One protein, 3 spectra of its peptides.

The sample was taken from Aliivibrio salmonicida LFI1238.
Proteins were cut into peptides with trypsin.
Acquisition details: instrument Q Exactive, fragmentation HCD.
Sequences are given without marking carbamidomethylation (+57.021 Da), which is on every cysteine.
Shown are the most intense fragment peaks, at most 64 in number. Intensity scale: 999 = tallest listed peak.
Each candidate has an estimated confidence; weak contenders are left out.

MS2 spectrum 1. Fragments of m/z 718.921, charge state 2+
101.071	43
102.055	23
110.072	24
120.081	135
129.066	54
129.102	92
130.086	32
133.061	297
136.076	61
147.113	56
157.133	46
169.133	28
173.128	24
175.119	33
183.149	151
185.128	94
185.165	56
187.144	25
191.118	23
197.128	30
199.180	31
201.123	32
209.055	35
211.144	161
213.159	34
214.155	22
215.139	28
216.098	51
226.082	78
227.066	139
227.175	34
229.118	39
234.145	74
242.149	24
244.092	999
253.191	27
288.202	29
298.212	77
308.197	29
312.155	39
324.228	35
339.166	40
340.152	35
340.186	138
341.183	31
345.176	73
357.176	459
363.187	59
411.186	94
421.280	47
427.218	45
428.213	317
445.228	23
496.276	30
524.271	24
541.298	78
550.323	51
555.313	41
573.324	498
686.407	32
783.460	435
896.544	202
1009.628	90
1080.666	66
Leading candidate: DQLAILPLPIESK
Posterior probability: 99%
Peaks accounted for:
101.071 → immonium Q
102.055 → immonium E
129.102 → y1-H2O
130.086 → y1-NH3
147.113 → y1
157.133 → int. LA-CO
183.149 → int. LP-CO
185.128 → int. LA
199.180 → int. IL-CO
211.144 → int. LP
214.155 → int. QL-CO
216.098 → a2
226.082 → b2-H2O
227.066 → b2-NH3
227.175 → int. IL
234.145 → y2
242.149 → int. QL
244.092 → b2
298.212 → int. LAI
308.197 → int. PLP
324.228 → int. ILP
339.166 → b3-H2O
340.152 → b3-NH3
340.186 → int. PIE
345.176 → y3-H2O
357.176 → b3
363.187 → y3
411.186 → b4-NH3
421.280 → int. LPLP
427.218 → int. PIES
428.213 → b4
524.271 → b5-NH3
541.298 → b5
550.323 → int. PLPIE
555.313 → y5-H2O
573.324 → y5
686.407 → y6
783.460 → y7
896.544 → y8
1009.628 → y9
1080.666 → y10

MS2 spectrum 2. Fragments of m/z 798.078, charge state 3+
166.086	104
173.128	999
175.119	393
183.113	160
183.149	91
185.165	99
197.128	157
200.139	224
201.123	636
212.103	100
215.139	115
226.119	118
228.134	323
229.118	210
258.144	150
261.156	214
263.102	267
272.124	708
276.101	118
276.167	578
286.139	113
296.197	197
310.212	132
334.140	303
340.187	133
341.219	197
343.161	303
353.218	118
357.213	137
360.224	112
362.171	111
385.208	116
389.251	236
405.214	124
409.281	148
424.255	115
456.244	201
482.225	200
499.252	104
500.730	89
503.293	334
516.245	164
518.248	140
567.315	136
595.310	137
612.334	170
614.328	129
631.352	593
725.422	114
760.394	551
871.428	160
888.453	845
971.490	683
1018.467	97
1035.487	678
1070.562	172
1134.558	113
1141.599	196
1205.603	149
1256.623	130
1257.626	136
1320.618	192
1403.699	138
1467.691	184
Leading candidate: GVDLNLLTVFDAVM(+15.99)QEQNITR
Posterior probability: 99%
Peaks accounted for:
173.128 → int. TV-CO
175.119 → y1
183.113 → int. TV-H2O
197.128 → int. LT-H2O
200.139 → int. LN-CO
201.123 → int. TV
215.139 → int. LT
228.134 → int. LN
229.118 → int. DL
263.102 → int. FD
272.124 → b3
276.101 → int. M(+15.99)Q
276.167 → y2
286.139 → int. DAV
334.140 → int. FDA
341.219 → int. LNL
343.161 → int. DLN
357.213 → a4
362.171 → int. VFD
385.208 → b4
389.251 → y3
456.244 → int. DLNL
482.225 → b5-NH3
499.252 → b5
503.293 → y4
518.248 → y8++
595.310 → b6-NH3
612.334 → b6
614.328 → y5-NH3
631.352 → y5
725.422 → b7
760.394 → y6
871.428 → y7-NH3
888.453 → y7
971.490 → y8-CH4SO
1018.467 → y8-NH3
1035.487 → y8
1070.562 → y9-CH4SO
1134.558 → y9
1141.599 → y10-CH4SO
1205.603 → y10
1256.623 → y11-CH4SO
1257.626 → y11-CH4SO iso1
1320.618 → y11
1403.699 → y12-CH4SO
1467.691 → y12

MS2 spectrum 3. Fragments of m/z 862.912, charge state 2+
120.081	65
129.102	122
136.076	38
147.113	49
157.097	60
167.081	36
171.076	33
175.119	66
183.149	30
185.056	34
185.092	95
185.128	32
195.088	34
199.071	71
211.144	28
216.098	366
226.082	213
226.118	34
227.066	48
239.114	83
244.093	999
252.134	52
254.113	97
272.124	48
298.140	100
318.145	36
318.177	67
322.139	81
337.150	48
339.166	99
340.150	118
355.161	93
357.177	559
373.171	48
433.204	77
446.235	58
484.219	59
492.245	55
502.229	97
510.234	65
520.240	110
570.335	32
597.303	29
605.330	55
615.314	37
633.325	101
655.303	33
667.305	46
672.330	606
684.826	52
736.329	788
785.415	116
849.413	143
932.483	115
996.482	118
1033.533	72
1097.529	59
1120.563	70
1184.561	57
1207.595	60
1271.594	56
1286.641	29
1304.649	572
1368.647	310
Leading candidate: NELPSSTFIPETSM(+15.99)R
Posterior probability: 99%
Peaks accounted for:
120.081 → immonium F
157.097 → int. PS-CO
167.081 → int. PS-H2O
175.119 → y1
183.149 → int. LP-CO
185.092 → int. PS
211.144 → int. LP
216.098 → a2
226.082 → b2-H2O
227.066 → b2-NH3
244.093 → b2
254.113 → int. PSS-H2O
272.124 → int. PSS
339.166 → b3-H2O
340.150 → b3-NH3
357.177 → b3
373.171 → int. PSST
446.235 → y4-CH4SO
510.234 → y4
520.240 → int. PSSTF
633.325 → int. PSSTFI
672.330 → y6-CH4SO
684.826 → y12++
736.329 → y6
785.415 → y7-CH4SO
849.413 → y7
932.483 → y8-CH4SO
996.482 → y8
1033.533 → y9-CH4SO
1097.529 → y9
1120.563 → y10-CH4SO
1184.561 → y10
1207.595 → y11-CH4SO
1271.594 → y11
1304.649 → y12-CH4SO
1368.647 → y12

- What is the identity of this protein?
  Probable HTH-type transcriptional regulator LeuO (leuO, B6EMM9).

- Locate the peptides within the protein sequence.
  GVDLNLLTVFDAVMQEQNITR (21-41), NELPSSTFIPETSMR (98-112), DQLAILPLPIESK (270-282).

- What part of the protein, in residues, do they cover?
  Coverage: 49 of 324 residues, 15%.